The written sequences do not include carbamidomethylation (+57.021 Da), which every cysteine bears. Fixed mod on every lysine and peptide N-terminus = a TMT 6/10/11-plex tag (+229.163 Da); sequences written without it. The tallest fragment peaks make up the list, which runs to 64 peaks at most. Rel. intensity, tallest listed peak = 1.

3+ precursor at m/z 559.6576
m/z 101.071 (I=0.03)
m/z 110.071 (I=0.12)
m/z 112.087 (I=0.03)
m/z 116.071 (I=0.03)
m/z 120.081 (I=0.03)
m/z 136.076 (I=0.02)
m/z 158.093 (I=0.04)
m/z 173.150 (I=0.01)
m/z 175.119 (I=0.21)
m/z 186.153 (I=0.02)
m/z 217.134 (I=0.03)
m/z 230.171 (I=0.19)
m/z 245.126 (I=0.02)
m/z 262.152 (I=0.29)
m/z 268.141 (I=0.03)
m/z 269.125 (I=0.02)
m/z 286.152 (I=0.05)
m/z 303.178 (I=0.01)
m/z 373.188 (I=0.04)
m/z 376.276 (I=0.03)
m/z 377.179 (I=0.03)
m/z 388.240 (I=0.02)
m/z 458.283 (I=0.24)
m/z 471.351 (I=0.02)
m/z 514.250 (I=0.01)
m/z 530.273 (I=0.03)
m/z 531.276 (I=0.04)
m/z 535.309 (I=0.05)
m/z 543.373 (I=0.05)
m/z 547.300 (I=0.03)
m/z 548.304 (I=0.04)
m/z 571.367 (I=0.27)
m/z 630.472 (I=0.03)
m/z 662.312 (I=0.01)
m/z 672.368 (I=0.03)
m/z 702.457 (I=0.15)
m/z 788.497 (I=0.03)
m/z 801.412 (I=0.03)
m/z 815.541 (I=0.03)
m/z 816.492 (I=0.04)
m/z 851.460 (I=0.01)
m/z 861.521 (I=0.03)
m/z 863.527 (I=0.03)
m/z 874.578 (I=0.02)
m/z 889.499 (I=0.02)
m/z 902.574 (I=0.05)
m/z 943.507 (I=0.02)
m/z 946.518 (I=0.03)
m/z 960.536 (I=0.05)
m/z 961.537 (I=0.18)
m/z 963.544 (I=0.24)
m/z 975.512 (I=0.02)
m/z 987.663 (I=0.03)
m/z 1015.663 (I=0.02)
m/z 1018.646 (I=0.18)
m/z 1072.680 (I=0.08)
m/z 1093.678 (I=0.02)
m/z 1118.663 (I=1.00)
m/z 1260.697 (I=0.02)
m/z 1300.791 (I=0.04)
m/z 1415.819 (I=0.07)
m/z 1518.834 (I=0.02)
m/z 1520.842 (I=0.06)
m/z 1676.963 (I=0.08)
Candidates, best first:
  KDLSLGLDDSR (99%)
Precursor error: -0.0 ppm
Explained intensity: 30%
Cleavages seen: 8 of 10
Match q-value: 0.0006
From protein: Cyclin-dependent kinase 13 (CDK13, Q14004)
Position in protein: 1045-1055
Organism: Homo sapiens
Precursor neutral mass: 1675.951 Da
Marked peaks: 112.09 = imm R-NH3 | 158.09 = y1-NH3 | 175.12 = y1 | 230.17 = intact tag | 245.13 = y2-NH3 | 262.15 = y2 | 377.18 = y3 | 662.31 = y6 | 702.46 = b2 | 815.54 = b3 | 874.58 = a4 | 902.57 = b4 | 975.51 = y9 | 987.66 = a5 | 1015.66 = b5 | 1072.68 = b6 | 1300.79 = b8 | 1415.82 = b9 | 1676.96 = precursor

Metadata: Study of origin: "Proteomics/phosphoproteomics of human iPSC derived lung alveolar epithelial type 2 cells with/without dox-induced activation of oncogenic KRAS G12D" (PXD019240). The specimen is from Homo sapiens. Conditions of this sample: strain: iPSC line with NKX2-1 GFP and SFTPC tdTomato reporters; material: iPSC-derived alveolar epithelial type 2 cells; genotype: doxycycline-inducible KRAS G12D in AAVS1; extract: whole proteome; tmt mix: doxycycline vs vehicle. Enzymatic digestion was performed using trypsin. Spectrometer: Q Exactive HF-X. Charge deconvolution was applied to those fragments whose charge was readable.